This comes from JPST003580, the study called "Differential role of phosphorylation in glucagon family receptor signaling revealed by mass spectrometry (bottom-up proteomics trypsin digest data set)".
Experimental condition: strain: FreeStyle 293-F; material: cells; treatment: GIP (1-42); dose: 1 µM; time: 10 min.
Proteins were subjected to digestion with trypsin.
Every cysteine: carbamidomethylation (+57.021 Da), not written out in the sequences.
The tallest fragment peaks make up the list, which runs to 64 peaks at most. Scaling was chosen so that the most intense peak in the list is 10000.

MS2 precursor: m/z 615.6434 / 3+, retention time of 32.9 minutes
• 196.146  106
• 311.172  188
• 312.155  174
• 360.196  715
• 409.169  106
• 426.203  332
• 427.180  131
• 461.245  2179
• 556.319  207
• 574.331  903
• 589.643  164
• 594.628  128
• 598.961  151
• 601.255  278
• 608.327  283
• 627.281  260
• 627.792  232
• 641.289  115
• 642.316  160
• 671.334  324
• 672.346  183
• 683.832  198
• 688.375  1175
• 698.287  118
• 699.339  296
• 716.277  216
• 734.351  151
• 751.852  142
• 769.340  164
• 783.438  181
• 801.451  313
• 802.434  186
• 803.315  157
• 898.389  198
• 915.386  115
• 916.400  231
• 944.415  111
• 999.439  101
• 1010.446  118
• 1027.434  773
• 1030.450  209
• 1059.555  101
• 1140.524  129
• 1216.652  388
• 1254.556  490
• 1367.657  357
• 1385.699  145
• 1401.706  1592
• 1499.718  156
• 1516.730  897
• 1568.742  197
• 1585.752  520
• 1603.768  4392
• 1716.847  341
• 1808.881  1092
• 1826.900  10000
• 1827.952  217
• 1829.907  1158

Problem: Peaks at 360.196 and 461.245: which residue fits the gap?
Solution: Gap: 101.049 | Match: threonine (T) | Residue mass: 101.048

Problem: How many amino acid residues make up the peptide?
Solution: 16 residues.

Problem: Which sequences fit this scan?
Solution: QISDGEREELNLTANR (near certain)

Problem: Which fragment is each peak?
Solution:
* 311.172 = b3-H2O
* 312.155 = b3-NH3
* 360.196 = y3
* 426.203 = b4-H2O
* 427.180 = b4-NH3
* 461.245 = y4
* 556.319 = y5-H2O
* 574.331 = y5
* 608.327 = y10^2
* 627.281 = b11-H2O^2
* 627.792 = b11-NH3^2
* 671.334 = y6-NH3
* 683.832 = b12-H2O^2
* 688.375 = y6
* 734.351 = b13-H2O^2
* 769.340 = b7-NH3
* 783.438 = y7-H2O
* 801.451 = y7
* 898.389 = b8-NH3
* 1027.434 = b9-NH3
* 1059.555 = y9
* 1140.524 = b10-NH3
* 1254.556 = b11-NH3
* 1367.657 = b12-NH3
* 1401.706 = y12
* 1499.718 = y13-NH3
* 1516.730 = y13
* 1585.752 = y14-H2O
* 1603.768 = y14
* 1716.847 = y15

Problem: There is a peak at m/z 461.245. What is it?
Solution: For m/z 461.245, the assignment is y4: the last 4 residues (TANR), charge 1+.

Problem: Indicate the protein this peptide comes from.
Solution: BAG family molecular chaperone regulator 2 (BAG2, O95816), residues 71 to 86.

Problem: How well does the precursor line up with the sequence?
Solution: We calculate m/z 615.6414, so the error is +3.2 ppm.

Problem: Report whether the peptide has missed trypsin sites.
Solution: 1 (after R7).